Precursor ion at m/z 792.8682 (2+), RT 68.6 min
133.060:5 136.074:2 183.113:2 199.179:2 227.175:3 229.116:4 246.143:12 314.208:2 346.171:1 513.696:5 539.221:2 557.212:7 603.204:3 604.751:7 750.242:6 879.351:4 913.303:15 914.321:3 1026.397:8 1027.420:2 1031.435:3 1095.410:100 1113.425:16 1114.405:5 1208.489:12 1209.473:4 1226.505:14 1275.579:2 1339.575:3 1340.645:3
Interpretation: M(+15.99)PC(+57.02)TEDYLSLILN
Chance of being right: 95%
Formula: C68H109N15O24S2
Monoisotopic mass: 1583.7211 Da
Precursor mass error: +0.5 ppm
Bond coverage: 8 of 12
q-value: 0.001
Organism: Bos taurus
Observed mass: 1583.722 Da
Specificity: one end was not made by the enzyme
Fragment annotation:
y1 133.060
imm. Y 136.074
internal-LI-CO 199.179
internal-LI 227.175
y2-NH3 229.116
y2 246.143
internal-LSL 314.208
internal-PC(+57.02)TED 603.204
b6 750.242
b7 913.303
b8 1026.397
b9-H2O 1095.410
b9 1113.425
b10-H2O 1208.489
b10 1226.505
b11 1339.575
y11 1340.645

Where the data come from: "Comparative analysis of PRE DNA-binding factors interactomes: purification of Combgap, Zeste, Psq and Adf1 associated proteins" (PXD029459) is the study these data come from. Taxonomy: Drosophila melanogaster. Sample details: strain: S2 cells; material: nuclear extract; extract: immunoprecipitation eluate. The protease used was trypsin. The peptides were measured on Orbitrap Fusion Lumos.